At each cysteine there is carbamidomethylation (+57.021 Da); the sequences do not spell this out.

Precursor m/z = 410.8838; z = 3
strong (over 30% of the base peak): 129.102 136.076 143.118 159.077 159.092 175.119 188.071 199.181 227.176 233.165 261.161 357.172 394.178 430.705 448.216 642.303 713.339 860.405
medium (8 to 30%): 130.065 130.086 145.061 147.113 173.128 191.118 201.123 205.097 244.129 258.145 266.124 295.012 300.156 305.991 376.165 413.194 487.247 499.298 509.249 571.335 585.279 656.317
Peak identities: y1 +W (205.097), y3 +DK (448.216), y4 +H (585.279), y5 +G (642.303), y6 +A (713.339), y6 2+ (357.172), y7 +F (860.405), y7 2+ (430.705), y8 2+ +I (487.247), b2 +SG (145.061), b3 +I (258.145), int(AGH) (266.124), int(FAGH) (413.194), immonium W (159.092)
Best match: SGIIFAGHDKW
Assignment confidence: 0.99
Matched intensity: 35%; Bonds covered: 8 of 10; Protein: Limbic system-associated membrane protein (LSAMP, Q13449); Neutral mass: 1229.630 Da; Specificity: one end was not made by the enzyme

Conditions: Species sampled: Homo sapiens. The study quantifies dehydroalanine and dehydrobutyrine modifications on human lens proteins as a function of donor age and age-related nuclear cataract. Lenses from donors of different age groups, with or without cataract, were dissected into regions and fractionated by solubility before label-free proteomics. Conditions of this sample: material: lens fiber cells; extract: urea-insoluble fraction; lens region: cortex. The peptides result from digestion with trypsin. Instrument and fragmentation method: Q Exactive, HCD.